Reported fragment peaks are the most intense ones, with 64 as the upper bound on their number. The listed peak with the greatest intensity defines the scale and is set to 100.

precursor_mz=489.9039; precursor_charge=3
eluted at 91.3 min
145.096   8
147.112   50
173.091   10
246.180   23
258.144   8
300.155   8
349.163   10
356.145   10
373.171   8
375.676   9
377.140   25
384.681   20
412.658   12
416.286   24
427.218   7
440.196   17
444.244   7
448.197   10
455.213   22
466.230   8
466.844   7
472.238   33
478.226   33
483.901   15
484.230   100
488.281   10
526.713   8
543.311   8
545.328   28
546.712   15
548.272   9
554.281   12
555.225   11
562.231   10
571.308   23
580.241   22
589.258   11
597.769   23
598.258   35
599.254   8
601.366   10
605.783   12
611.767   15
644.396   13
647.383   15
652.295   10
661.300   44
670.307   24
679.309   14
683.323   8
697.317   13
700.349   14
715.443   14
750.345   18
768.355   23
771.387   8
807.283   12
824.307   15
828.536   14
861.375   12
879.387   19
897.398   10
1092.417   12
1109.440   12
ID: KEDVVEAVEGIVK, carrying an iron(III) ion in place of three protons (+52.911 Da) at an undetermined site
Probability correct: 90%
Fragment assignments:
145.096   8 [none]
147.112   50 [y1]
173.091   10 [none]
246.180   23 [y2]
258.144   8 [b2]
300.155   8 [int. AVE]
349.163   10 [none]
356.145   10 [b3-NH3]
373.171   8 [b3]
375.676   9 [none]
377.140   25 [b6++]
384.681   20 [none]
412.658   12 [b7++]
416.286   24 [y4]
427.218   7 [none]
440.196   17 [y8-H2O++]
444.244   7 [none]
448.197   10 [none]
455.213   22 [b4-NH3]
466.230   8 [none]
466.844   7 [none]
472.238   33 [b4]
478.226   33 [none]
483.901   15 [precursor-H2O+++]
484.230   100 [precursor-NH3+++]
488.281   10 [none]
526.713   8 [b9++]
543.311   8 [none]
545.328   28 [y5]
546.712   15 [b10-NH3++]
548.272   9 [y10++]
554.281   12 [b5-NH3]
555.225   11 [b10++]
562.231   10 [none]
571.308   23 [b5]
580.241   22 [none]
589.258   11 [none]
597.769   23 [none]
598.258   35 [none]
599.254   8 [none]
601.366   10 [none]
605.783   12 [y11++]
611.767   15 [b11++]
644.396   13 [y6]
647.383   15 [none]
652.295   10 [b12-H2O++]
661.300   44 [b12++]
670.307   24 [y12++]
679.309   14 [none]
683.323   8 [none]
697.317   13 [none]
700.349   14 [none]
715.443   14 [y7]
750.345   18 [none]
768.355   23 [none]
771.387   8 [none]
807.283   12 [b7-NH3]
824.307   15 [b7]
828.536   14 [none]
861.375   12 [none]
879.387   19 [y8-H2O]
897.398   10 [y8]
1092.417   12 [b10-NH3]
1109.440   12 [b10]

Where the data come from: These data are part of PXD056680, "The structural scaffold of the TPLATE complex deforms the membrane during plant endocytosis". Sample origin: Arabidopsis thaliana. The study determines the structure and flexibility of the plant TPLATE endocytic complex by integrative structural approaches including crosslinking mass spectrometry. Purified TPLATE complex crosslinked with DSSO in solution, reduced, alkylated, Trypsin/LysC digested; nanoLC on 50 cm μPAC C18 column, Orbitrap Fusion Lumos data-dependent acquisition with stepped HCD. Enzyme: trypsin.